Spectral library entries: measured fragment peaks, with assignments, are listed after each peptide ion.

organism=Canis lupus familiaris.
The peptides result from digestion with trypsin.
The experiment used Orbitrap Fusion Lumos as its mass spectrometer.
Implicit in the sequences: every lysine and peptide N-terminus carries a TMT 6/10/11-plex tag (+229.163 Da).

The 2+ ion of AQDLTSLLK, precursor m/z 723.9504
544.293 / 999 "b3"
230.170 / 931 "whole tag"
376.276 / 612 "y1"
1291.779 / 376
903.610 / 347 "y6"
301.208 / 347 "b1"
845.460 / 344 "b6"
1289.765 / 344
689.475 / 299 "y4"
958.542 / 291 "b7"
489.359 / 254 "y2"
790.523 / 249 "y5"
758.426 / 244 "b5"
657.377 / 225 "b4"
147.973 / 222
273.212 / 194 "a1"
714.947 / 171 "prec-H2O^2"
827.452 / 171 "b6-H2O"
429.267 / 168 "b2"
1071.633 / 132 "b8"
1018.630 / 130 "y7"
1217.729 / 112
602.447 / 110 "y3"
940.529 / 108 "b7-H2O"
1011.390 / 97
429.152 / 97
180.290 / 96
714.639 / 88
381.657 / 85
189.879 / 77
172.724 / 76
140.432 / 68
143.530 / 68
154.955 / 68
146.391 / 63
145.991 / 57
107.719 / 51
107.621 / 44
Est. probability: 0.99

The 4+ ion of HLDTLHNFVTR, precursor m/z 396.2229
110.071 / 999 "imm H"
367.229 / 755 "b1"
230.170 / 639 "whole tag"
595.341 / 478 "b3"
170.120 / 466
175.119 / 410 "y1"
678.379 / 396 "b4-H2O"
298.173 / 345 "b3^2"
276.166 / 318 "y2"
696.390 / 314 "b4"
339.234 / 313 "a1"
1032.538 / 298
473.328 / 290
375.234 / 278 "y3"
588.865 / 264
636.346 / 257 "y5"
120.080 / 251 "imm F"
809.477 / 199 "b5"
348.698 / 194 "b4^2"
522.303 / 184 "y4"
619.319 / 174 "y5-NH3"
376.275 / 168
288.187 / 146
257.931 / 143
387.207 / 138 "y6^2"
184.118 / 137 "b1^2"
234.124 / 129
147.981 / 127
306.850 / 121
588.826 / 118
252.109 / 115 "internal-HN"
176.159 / 113
773.402 / 104 "y6"
328.229 / 101
173.149 / 94
158.092 / 93 "y1-NH3"
480.312 / 93 "b2"
278.018 / 91
652.360 / 89
781.477 / 88 "a5"
1352.021 / 86
147.990 / 84
336.203 / 82
1041.608 / 81
247.145 / 80 "internal-FV"
436.157 / 79
791.464 / 79 "b5-H2O"
1286.697 / 77
1437.195 / 73
756.375 / 71 "y6-NH3"
237.168 / 69
200.071 / 67
588.792 / 64
147.935 / 62
192.358 / 62
175.250 / 61
199.853 / 59
165.116 / 53
182.521 / 52
134.164 / 51
178.941 / 50
148.000 / 50
115.087 / 49
142.037 / 49
Est. probability: 0.99

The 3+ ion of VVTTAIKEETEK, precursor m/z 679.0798
1881.103 / 999
230.170 / 740 "whole tag"
1249.651 / 639
147.975 / 535
673.447 / 519 "a5"
133.086 / 264
376.276 / 252 "y1"
1334.742 / 243
1878.090 / 237
545.279 / 222
1221.656 / 177
329.238 / 177 "b1"
477.324 / 177
1707.005 / 166 "y11"
804.469 / 156 "y10^2"
1362.736 / 155
1806.044 / 133
701.445 / 130 "b5"
1490.905 / 114
301.245 / 108 "a1"
524.809 / 106
1726.970 / 106
428.308 / 103 "b2"
173.149 / 103
939.044 / 102
606.369 / 87 "y3"
576.393 / 79
1356.850 / 79
505.318 / 77 "y2"
650.919 / 71 "b8^2"
931.049 / 67
1221.696 / 65 "y6"
630.407 / 62 "b4"
177.112 / 62
780.428 / 62
735.411 / 56 "y4"
1724.992 / 55
630.295 / 54
586.397 / 54 "b7^2"
1552.895 / 53
529.353 / 53 "b3"
1095.534 / 52
630.853 / 50
826.329 / 49
1649.302 / 49
301.208 / 48
1001.554 / 48
433.298 / 48
1543.307 / 48
1371.184 / 47
745.409 / 47
176.160 / 44
648.818 / 44
666.486 / 43
549.799 / 42
730.897 / 42
230.158 / 42
313.244 / 41
195.305 / 39
435.522 / 38
186.152 / 38
424.251 / 38
227.919 / 37
117.091 / 36
Est. probability: 0.99

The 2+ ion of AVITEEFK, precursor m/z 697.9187
230.170 / 999 "whole tag"
1238.706 / 627
301.207 / 401 "b1"
430.250 / 295
376.276 / 269 "y1"
805.432 / 226
1166.672 / 200
273.212 / 193 "a1"
577.319 / 176
1095.633 / 163
676.392 / 162
400.276 / 150 "b2"
590.407 / 135
470.311 / 120
491.340 / 118
1237.708 / 114
523.344 / 113 "y2"
390.292 / 96
904.500 / 93
819.518 / 93
248.180 / 89
714.470 / 86
1223.701 / 83
188.159 / 81
966.595 / 79
330.234 / 78
1220.688 / 78
175.119 / 78
357.229 / 77
882.485 / 77 "y5"
402.254 / 77
513.362 / 77 "b3"
173.149 / 75
719.449 / 74
372.280 / 72 "a2"
667.405 / 70
568.365 / 69
287.192 / 65
872.493 / 63 "b6"
447.310 / 62
654.459 / 59
176.159 / 56
549.324 / 53
743.454 / 52 "b5"
344.286 / 51
652.386 / 50 "y3"
186.153 / 49
229.168 / 48
1172.104 / 48
110.071 / 47
680.417 / 46
681.456 / 46
666.099 / 45
492.305 / 44
599.331 / 44
747.356 / 44
291.804 / 43
995.556 / 43 "y6"
677.207 / 41
120.081 / 41 "imm F"
136.075 / 39
167.548 / 31
118.593 / 23
113.406 / 23
Est. probability: 0.99

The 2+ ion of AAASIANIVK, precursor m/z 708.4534
230.170 / 999 "whole tag"
376.277 / 884 "y1"
828.482 / 500 "b7"
530.316 / 487 "b4"
941.567 / 392 "b8"
773.512 / 343 "y5"
643.402 / 342 "b5"
301.208 / 337 "b1"
443.283 / 316 "b3"
372.246 / 310 "b2"
1260.783 / 302
714.438 / 287 "b6"
475.346 / 286 "y2"
702.475 / 249 "y4"
973.631 / 243 "y7"
1115.703 / 211 "y9"
1258.782 / 203
1040.634 / 190 "b9"
273.213 / 188 "a1"
615.406 / 175 "a5"
1044.665 / 175 "y8"
1186.741 / 174
428.309 / 133
173.149 / 133
344.251 / 115 "a2"
676.408 / 110
588.431 / 108 "y3"
1257.784 / 99
699.943 / 98 "prec-NH3^2"
248.180 / 91
502.320 / 79 "a4"
512.305 / 79 "b4-H2O"
625.391 / 74 "b5-H2O"
1244.760 / 72
886.601 / 69 "y6"
800.483 / 68 "a7"
175.119 / 62
230.158 / 60
523.999 / 60
301.245 / 60
188.160 / 55
535.095 / 54
829.464 / 53
110.071 / 53
1010.515 / 52
685.453 / 52 "y4-NH3"
880.437 / 51
1215.722 / 51
836.834 / 50
797.146 / 48
641.362 / 48
329.239 / 48
699.446 / 47 "prec-H2O^2"
353.623 / 45
330.270 / 41
466.107 / 41
202.229 / 40
505.136 / 40
221.547 / 39
156.077 / 37
164.935 / 37
207.362 / 36
217.826 / 36
138.328 / 35
Est. probability: 0.99

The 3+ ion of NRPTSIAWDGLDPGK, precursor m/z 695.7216
530.350 / 999 "y3"
1270.675 / 356 "b9"
1555.808 / 211 "b12"
433.297 / 199 "y2"
969.569 / 185 "b7"
1327.696 / 159 "b10"
870.536 / 147 "a6"
376.276 / 120 "y1"
230.170 / 119 "whole tag"
159.091 / 119 "imm W"
941.573 / 113 "a7"
645.378 / 93 "y4"
898.534 / 81 "b6"
1127.653 / 64 "a8"
815.483 / 60 "y6"
768.422 / 52 "b5-NH3"
952.542 / 52 "b7-NH3"
1155.649 / 50 "b8"
785.446 / 48 "b5"
1412.788 / 48 "a11"
1931.038 / 45
375.234 / 43
500.314 / 41 "b2"
803.435 / 39
1440.782 / 35 "b11"
881.504 / 34 "b6-NH3"
930.510 / 32 "y7"
458.292 / 30
1032.550 / 26
750.410 / 25
757.450 / 24 "a5"
483.288 / 22 "b2-NH3"
1198.692 / 21
1172.677 / 20
690.054 / 20
449.277 / 19
529.348 / 19
853.512 / 18
285.087 / 18
302.113 / 18 "internal-WD"
512.340 / 15 "y3-H2O"
286.140 / 14 "internal-PTS"
767.435 / 14 "b5-H2O"
373.225 / 14
1399.684 / 13
173.149 / 13
344.213 / 13 "b1"
742.916 / 12
359.135 / 12 "internal-WDG"
342.109 / 12
229.118 / 12 "internal-LD"
143.118 / 12 "internal-GL-CO"
610.339 / 12
1031.544 / 11
258.124 / 11 "internal-AW"
681.387 / 11 "b4-NH3"
1483.820 / 11
740.430 / 11
401.167 / 11 "internal-DGLD"
573.346 / 11
674.395 / 11
171.112 / 10 "internal-GL"
186.153 / 10
Est. probability: 0.99